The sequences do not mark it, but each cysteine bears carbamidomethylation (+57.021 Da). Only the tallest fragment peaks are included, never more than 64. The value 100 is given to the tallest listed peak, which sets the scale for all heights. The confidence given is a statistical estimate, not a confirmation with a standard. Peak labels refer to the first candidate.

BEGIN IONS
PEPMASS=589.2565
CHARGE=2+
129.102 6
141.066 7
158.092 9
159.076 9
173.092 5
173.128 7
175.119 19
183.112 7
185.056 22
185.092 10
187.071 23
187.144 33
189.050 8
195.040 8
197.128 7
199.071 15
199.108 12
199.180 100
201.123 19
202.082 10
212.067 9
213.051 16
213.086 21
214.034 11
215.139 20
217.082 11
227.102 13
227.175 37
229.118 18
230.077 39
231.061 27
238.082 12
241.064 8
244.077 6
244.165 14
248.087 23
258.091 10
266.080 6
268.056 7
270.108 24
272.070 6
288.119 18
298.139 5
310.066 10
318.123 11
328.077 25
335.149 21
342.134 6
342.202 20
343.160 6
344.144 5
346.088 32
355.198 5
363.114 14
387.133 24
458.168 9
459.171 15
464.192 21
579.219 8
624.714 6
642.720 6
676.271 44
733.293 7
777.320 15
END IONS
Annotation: 175.119 y1 | 335.149 y2 | 464.192 y3 | 579.219 y4 | 676.271 y5 | 777.320 y6 | 187.071 b2 | 288.119 b3 | 158.092 y1-NH3 | 318.123 y2-NH3 | 270.108 b3-H2O | 159.076 a2
Best hit: ADTLTPDECR [0.99]
Modified residues: only the fixed ones
Chemical formula: C46H76N14O20S
Mass error: -8.2 ppm
Explained intensity: 22%
Bond coverage: 8 of 9
Neutral mass: 1176.498 Da
Residues whose order the peaks leave open: A1-D2

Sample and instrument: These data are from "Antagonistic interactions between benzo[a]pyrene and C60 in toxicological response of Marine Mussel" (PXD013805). Species of origin: Mytilus galloprovincialis. The sample: material: digestive gland. The proteins had been digested by trypsin. Instrument used: LTQ Orbitrap Velos.